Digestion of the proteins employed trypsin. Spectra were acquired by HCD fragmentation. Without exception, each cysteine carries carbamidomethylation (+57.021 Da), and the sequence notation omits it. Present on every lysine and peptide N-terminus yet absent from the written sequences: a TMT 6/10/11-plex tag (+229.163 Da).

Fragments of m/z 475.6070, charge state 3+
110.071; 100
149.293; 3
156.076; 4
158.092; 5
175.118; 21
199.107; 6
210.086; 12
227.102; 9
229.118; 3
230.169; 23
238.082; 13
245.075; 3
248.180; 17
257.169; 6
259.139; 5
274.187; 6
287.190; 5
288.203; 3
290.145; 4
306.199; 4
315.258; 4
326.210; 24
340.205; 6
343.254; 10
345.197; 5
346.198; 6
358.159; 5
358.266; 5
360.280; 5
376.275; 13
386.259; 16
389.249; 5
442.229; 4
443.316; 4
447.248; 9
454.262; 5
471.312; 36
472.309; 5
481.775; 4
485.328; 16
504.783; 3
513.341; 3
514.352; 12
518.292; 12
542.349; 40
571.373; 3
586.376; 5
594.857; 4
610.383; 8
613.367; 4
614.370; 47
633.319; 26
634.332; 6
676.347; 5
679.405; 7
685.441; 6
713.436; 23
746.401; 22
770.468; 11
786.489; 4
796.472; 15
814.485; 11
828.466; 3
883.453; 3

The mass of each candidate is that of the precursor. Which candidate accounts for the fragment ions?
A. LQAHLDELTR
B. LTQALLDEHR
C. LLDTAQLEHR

A: LQAHLDELTR. Matching the b and y ions to the spectrum gives 13 for A, 2 for B and 3 for C.

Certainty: secure, 99%
Fragment assignments: 110.071 = immonium H, 158.092 = y1-NH3, 175.118 = y1, 229.118 = internal-LD, 230.169 = tag ion, 245.075 = internal-DE, 259.139 = y2-NH3, 315.258 = a1, 340.205 = b4²⁺, 343.254 = b1, 358.159 = internal-LDE, 389.249 = y3, 442.229 = y7²⁺, 443.316 = a2, 454.262 = b6²⁺, 471.312 = b2, 514.352 = a3, 518.292 = y4, 542.349 = b3, 633.319 = y5, 679.405 = b4, 746.401 = y6, 883.453 = y7